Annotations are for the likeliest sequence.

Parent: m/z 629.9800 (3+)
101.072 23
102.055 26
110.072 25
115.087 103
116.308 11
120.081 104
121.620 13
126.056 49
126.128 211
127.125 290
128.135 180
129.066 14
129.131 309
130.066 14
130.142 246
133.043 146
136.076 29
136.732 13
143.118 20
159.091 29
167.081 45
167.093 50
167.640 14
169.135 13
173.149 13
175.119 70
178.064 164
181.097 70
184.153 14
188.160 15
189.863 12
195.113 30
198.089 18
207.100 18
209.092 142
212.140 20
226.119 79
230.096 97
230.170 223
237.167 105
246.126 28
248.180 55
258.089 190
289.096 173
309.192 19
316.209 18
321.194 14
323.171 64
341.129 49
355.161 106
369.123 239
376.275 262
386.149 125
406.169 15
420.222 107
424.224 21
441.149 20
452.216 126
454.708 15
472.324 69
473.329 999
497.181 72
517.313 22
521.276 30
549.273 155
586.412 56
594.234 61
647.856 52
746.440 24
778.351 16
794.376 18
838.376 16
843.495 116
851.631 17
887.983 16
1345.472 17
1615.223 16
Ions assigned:
- 209.092: b2 +[-17.0265]-QP
- 369.123: b3 +C[+57.0215]
- 497.181: b4 +Q
- 594.234: b5 +P
- 181.097: a2
- 341.129: a3
- 101.072: imm. Q
- 102.055: imm. E
- 133.043: imm. C(cam)
Assignment: [-17.0265]-QPC[+57.0215]QPPPQEPC[+57.0215]IPKTK
Match confidence: 80%
Observed mass: 1886.918 Da

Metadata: Sample: Homo sapiens. Conditions of this sample: material: induced sputum supernatant. The peptides result from digestion with trypsin. The technique used to fragment the peptides was HCD.